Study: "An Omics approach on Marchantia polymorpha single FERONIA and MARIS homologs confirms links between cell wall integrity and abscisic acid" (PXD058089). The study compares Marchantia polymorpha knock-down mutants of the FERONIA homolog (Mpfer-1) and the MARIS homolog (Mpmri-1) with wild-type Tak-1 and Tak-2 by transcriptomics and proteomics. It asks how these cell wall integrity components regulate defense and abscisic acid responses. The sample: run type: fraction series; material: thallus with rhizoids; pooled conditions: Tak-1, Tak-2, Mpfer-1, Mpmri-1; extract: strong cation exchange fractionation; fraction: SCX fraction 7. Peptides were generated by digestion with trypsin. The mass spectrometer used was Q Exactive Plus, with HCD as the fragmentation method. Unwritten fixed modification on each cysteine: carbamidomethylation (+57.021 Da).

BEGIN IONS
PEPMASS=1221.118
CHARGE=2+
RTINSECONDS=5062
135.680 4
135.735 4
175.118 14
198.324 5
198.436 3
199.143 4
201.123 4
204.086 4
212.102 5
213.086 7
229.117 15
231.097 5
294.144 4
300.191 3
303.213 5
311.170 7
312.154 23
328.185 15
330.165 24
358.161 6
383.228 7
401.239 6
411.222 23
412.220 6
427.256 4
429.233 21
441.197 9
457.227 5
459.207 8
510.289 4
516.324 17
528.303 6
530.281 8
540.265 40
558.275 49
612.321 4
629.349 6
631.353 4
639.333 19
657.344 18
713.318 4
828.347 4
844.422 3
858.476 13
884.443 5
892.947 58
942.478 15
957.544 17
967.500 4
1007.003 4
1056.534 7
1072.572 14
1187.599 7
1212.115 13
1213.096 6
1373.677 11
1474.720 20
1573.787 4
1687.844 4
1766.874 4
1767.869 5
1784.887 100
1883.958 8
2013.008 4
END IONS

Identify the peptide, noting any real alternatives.
#1 ETVVEVPNVTWDDVGGLDNVKR, 0.99

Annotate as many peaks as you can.
175.118: y1 | 199.143: internal VV | 201.123: internal TV | 212.102: internal PN | 213.086: b2-H2O | 229.117: internal VE | 231.097: b2 | 300.191: internal TVV | 303.213: y2 | 311.170: internal VPN | 312.154: b3-H2O | 328.185: internal VVE | 330.165: b3 | 401.239: a4 | 411.222: b4-H2O | 412.220: internal PNVT | 427.256: internal VVEV | 429.233: b4 | 516.324: y4 | 530.281: a5 | 540.265: b5-H2O | 558.275: b5 | 629.349: a6 | 631.353: y5 | 639.333: b6-H2O | 657.344: b6 | 713.318: internal PNVTWD | 844.422: y15++ | 858.476: y8 | 892.947: y16++ | 942.478: y17++ | 957.544: y9 | 967.500: b9 | 1007.003: y18++ | 1056.534: y19++ | 1072.572: y10 | 1187.599: y11 | 1212.115: precursor-H2O++ | 1373.677: y12 | 1474.720: y13 | 1573.787: y14 | 1687.844: y15 | 1766.874: y16-H2O | 1767.869: y16-NH3 | 1784.887: y16 | 1883.958: y17 | 2013.008: y18

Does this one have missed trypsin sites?
1 skipped, after K21.